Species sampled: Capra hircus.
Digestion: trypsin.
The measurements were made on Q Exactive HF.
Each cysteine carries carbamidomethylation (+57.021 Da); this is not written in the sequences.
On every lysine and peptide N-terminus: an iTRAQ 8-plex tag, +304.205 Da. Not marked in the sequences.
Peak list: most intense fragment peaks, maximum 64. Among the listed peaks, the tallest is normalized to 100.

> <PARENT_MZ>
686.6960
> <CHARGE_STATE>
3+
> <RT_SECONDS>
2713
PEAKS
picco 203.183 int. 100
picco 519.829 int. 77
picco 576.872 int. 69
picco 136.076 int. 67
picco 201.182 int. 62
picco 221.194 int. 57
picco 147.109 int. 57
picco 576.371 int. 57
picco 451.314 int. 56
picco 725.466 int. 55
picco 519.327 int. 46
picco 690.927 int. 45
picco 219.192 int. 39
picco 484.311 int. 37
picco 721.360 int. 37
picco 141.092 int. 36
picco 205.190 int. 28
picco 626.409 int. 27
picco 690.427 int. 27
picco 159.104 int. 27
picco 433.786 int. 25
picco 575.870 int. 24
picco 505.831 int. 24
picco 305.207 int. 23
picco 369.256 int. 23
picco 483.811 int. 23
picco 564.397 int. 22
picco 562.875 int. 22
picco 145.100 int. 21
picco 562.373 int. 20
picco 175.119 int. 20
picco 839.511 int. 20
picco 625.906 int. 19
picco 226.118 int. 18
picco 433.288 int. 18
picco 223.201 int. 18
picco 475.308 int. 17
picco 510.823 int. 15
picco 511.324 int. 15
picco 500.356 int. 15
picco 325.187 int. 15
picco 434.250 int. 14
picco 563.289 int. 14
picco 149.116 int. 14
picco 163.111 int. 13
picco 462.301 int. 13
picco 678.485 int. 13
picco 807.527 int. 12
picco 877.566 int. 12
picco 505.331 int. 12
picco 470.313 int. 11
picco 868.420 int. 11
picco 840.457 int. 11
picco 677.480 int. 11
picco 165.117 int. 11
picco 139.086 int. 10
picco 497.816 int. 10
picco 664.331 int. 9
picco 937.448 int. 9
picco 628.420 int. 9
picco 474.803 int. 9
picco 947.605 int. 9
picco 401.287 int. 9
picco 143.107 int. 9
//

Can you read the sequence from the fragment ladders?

Precursor m/z 686.6960, charge 3+, neutral mass 2057.066 Da.

With water plus a proton (19.018) as the starting point, the y ladder from the C-terminus reads:
y1 175.119: +156.101 = R
y3 401.287: +226.168 = maybe L/I + L/I
y4 500.356: +99.069 = V
y5 628.420: +128.064 = Q
y6 725.466: +97.046 = P
y7 839.511: +114.045 = N
Difference between MH+ and the last y ion: 1218.56 = an unread stretch

For the b series, read from the N-terminus and start from a proton (1.007):
b1 434.250: +433.243 = E with the terminal +304.21
b2 563.289: +129.039 = E
b4 721.360: +158.071 = possibly A + S, or G + T (order not shown)
b5 868.420: +147.060 = F

Across the two ladders, b 868.420 to the complement of y 839.511: 351.15 = an unread stretch

So far the sequence reads EE{158.071}F{351.15}NPQV{226.168}R, with masses in place of the unread parts.

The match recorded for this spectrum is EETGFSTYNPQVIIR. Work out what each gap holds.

TG accounts for the 158.071 gap (calc. 158.069).
STY accounts for the 351.15 gap (calc. 351.143).
II accounts for the 226.168 gap (calc. 226.168).
Its calculated mass is 2057.074 Da, and the precursor gives 2057.066.

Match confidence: secure, 99%
Assignments: 175.119 is y1; 401.287 is y3; 500.356 is y4; 628.420 is y5; 725.466 is y6; 839.511 is y7; 434.250 is b1; 563.289 is b2; 721.360 is b4; 868.420 is b5; 937.448 is b6-H2O; 136.076 is imm. Y